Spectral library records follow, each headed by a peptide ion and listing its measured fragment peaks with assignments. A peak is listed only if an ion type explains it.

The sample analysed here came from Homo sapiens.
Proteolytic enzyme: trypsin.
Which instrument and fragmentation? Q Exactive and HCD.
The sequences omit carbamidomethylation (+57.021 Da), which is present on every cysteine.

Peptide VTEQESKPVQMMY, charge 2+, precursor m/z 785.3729
136.076	32	imm Y
173.129	67	a2
182.082	48	y1
183.113	64	b2-H2O
201.124	47	b2
312.156	33	b3-H2O
313.122	47	y2
325.188	100	internal PVQ
330.167	9	b3
359.155	25	internal TEQ
369.140	18	internal EQE-H2O
387.151	10	internal EQE
453.282	11	internal KPVQ
456.227	52	internal PVQM
458.222	16	b4
488.197	14	internal TEQE
569.254	11	b5-H2O
587.268	37	b5
656.290	10	b6-H2O
768.344	17	y6
802.396	14	b7
896.433	8	y7
998.514	9	b9
1112.515	9	y9
1126.570	11	b10
Assignment confidence: 99%

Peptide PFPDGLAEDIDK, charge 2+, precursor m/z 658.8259
120.081	16	imm F
129.103	8	y1-H2O
130.087	6	y1-NH3
147.113	10	y1
185.093	10	internal PD-CO
213.088	10	internal PD
217.134	100	a2
242.150	6	internal GLA
245.077	5	internal ED
245.130	16	b2
262.140	14	y2
270.109	21	internal PDG
286.140	7	internal DGL
316.115	10	internal AED
357.179	4	internal DGLA
375.224	10	y3
383.193	9	internal PDGL
454.226	7	internal PDGLA
490.252	10	y4
536.760	5	y10++
583.270	8	internal PDGLAE
619.293	7	y5
690.331	15	y6
860.445	18	y8
975.458	16	y9
1072.509	18	y10
Assignment confidence: 99%